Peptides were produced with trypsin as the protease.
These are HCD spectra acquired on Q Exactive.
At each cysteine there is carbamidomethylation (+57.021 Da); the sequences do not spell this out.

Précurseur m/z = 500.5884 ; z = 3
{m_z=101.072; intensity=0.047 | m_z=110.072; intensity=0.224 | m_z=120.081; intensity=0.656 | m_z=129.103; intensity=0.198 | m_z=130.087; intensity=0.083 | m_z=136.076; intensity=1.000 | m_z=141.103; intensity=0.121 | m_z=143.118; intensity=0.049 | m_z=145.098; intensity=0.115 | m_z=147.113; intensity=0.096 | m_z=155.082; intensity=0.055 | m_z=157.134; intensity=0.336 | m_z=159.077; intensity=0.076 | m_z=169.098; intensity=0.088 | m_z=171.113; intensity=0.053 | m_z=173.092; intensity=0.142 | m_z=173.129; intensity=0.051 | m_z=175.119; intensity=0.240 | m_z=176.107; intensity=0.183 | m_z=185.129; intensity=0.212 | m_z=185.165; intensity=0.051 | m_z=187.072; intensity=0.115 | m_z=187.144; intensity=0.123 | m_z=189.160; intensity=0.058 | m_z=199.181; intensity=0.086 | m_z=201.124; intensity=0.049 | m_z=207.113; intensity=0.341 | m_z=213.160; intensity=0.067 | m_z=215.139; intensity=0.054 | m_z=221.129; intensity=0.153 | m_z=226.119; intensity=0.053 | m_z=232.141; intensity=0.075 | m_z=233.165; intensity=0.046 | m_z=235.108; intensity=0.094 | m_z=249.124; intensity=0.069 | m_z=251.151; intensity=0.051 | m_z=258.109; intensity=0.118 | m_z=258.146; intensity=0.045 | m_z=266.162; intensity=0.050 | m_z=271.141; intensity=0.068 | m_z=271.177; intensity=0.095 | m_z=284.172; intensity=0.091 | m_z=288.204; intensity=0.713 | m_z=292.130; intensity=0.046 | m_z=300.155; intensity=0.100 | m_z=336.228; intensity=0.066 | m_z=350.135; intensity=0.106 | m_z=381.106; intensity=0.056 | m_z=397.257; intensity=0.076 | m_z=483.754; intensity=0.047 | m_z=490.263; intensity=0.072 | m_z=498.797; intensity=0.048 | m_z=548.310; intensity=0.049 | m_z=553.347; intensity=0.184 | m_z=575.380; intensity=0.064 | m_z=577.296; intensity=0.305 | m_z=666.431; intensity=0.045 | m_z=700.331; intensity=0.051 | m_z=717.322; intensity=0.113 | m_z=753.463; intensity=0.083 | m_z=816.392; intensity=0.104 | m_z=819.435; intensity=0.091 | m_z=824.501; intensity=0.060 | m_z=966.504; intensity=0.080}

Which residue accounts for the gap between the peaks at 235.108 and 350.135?
Difference 115.027, in line with aspartate (D) (residue mass 115.027).

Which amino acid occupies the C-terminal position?
It is arginine (R).

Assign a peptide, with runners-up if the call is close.
YADALFK(gg)SSDIR, probability 99%

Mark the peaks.
imm(F) at 120.081 | imm(Y) at 136.076 | AL-CO internal at 157.134 | AD-CO internal at 159.077 | y1 at 175.119 | AL internal at 185.129 | AD internal at 187.072 | a2 at 207.113 | b2 at 235.108 | ADA internal at 258.109 | y2-NH3 at 271.177 | y2 at 288.204 | DAL internal at 300.155 | b3 at 350.135 | y7(2+) at 483.754 | y4 at 490.263 | y5 at 577.296 | y6 at 819.435 | y7 at 966.504

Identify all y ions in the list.
y1, y2, y4, y5, y6 and y7.

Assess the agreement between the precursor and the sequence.
The mass error is +1.2 ppm, as the calculated m/z is 500.5878.